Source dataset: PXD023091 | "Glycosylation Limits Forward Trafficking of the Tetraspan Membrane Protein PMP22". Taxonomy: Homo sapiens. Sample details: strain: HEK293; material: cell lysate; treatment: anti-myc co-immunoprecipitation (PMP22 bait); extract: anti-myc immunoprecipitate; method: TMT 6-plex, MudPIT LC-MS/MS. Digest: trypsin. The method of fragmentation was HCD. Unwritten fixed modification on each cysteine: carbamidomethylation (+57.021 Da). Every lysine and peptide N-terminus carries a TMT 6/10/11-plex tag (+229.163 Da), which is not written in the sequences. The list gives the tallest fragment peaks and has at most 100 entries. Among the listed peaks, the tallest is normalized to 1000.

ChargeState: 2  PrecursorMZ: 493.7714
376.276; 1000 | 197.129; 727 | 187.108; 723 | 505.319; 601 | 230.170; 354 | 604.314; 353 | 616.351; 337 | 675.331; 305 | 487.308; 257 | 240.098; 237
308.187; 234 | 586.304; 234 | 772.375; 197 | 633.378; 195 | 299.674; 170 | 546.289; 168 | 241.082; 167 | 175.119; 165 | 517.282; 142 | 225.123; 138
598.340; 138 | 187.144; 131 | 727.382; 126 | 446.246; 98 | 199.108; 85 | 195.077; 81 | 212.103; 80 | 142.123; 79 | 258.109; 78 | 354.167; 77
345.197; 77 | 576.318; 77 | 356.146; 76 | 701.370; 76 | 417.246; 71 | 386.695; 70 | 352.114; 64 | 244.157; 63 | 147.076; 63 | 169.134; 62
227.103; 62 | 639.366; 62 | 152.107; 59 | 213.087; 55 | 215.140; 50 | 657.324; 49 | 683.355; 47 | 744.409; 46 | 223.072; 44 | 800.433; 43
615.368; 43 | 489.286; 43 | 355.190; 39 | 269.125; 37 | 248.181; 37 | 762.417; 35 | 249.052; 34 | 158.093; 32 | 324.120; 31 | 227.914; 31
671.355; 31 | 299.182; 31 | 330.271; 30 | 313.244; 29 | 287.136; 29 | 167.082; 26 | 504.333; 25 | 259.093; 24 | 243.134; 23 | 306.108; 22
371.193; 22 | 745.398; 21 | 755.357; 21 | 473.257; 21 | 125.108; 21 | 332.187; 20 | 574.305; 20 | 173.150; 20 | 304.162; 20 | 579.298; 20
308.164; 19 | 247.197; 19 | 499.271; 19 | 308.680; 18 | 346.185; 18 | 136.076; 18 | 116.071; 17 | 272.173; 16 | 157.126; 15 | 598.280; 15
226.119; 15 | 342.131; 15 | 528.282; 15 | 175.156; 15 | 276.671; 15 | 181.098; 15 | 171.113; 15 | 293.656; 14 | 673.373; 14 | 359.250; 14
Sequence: DTASPVPA (confidence 98%)
Modified residues: only the fixed ones
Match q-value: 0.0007
Protein: Distal membrane-arm assembly complex protein 2 (DMAC2, Q9NW81)
Protein's organism: Homo sapiens
Observed mass: 985.528 Da
Stretches of unproven order: P7-A8
Annotation: {"187.108": "y(2)", "230.170": "intact tag", "604.314": "b(4)", "586.304": "b(4)-H2O", "517.282": "b(3)", "446.246": "b(2)", "345.197": "b(1)", "576.318": "a(4)", "701.370": "b(5)", "683.355": "b(5)-H2O", "800.433": "b(6)", "489.286": "a(3)", "499.271": "b(3)-H2O", "673.373": "a(5)"}